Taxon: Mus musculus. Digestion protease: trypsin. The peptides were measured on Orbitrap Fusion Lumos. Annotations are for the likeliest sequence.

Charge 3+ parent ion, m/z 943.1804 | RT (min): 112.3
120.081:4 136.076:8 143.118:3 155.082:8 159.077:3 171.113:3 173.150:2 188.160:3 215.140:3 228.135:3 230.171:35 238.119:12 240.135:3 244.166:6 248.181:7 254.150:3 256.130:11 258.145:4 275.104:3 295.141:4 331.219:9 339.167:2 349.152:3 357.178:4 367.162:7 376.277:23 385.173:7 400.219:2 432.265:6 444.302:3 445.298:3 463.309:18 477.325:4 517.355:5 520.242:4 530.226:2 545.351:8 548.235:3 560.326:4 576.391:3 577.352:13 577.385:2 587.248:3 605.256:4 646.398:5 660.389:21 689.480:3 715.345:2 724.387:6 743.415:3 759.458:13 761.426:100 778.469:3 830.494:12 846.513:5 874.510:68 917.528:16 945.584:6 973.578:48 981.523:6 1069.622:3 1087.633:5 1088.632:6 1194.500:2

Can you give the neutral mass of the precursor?
(m/z − 1.00728) × 3 = 2826.519 Da.

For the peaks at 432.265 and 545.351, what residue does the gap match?
The spacing of 113.086 matches leucine or isoleucine (L/I), whose residue mass is 113.084.

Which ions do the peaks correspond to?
{"b5": 761.426, "b6": 874.510, "b7": 973.578, "cleaved tag": 230.171, "y1": 376.277, "y4-CH4SO": 660.389, "y2": 463.309, "y7-CH4SO": 917.528, "y3": 577.352, "y5-CH4SO": 759.458, "int. PGT-H2O": 238.119, "y6-CH4SO": 830.494, "int. PGT": 256.130, "b1": 331.219, "b3": 545.351, "int. PG": 155.082, "imm Y": 136.076, "int. PGTE": 385.173, "y7": 981.523, "y4": 724.387, "y9-CH4SO isotope": 1088.632, "a7": 945.584, "b2": 432.265, "a3": 517.355, "y9-CH4SO": 1087.633, "b4": 646.398, "a6": 846.513, "int. PGTEYG": 605.256, "int. GIS": 258.145, "y3-NH3": 560.326, "int. GI": 171.113, "int. GT": 159.077, "b5-H2O": 743.415, "int. TL": 215.140, "int. GIS-H2O": 240.135, "int. VPG": 254.150, "y2-H2O": 445.298, "int. GI-CO": 143.118, "int. PGTEY": 548.235}

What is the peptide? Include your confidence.
[TMT6plex]-TTLTDLVPGTEYGVGISAVM[Oxidation]NSK[TMT6plex] (confidence 0.99)

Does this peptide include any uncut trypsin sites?
Zero missed sites.

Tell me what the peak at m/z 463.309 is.
What appears at m/z 463.309 is y2, namely the last 2 residues (SK), charge 1+.

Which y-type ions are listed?
y1, y2, y3, y4 and y7.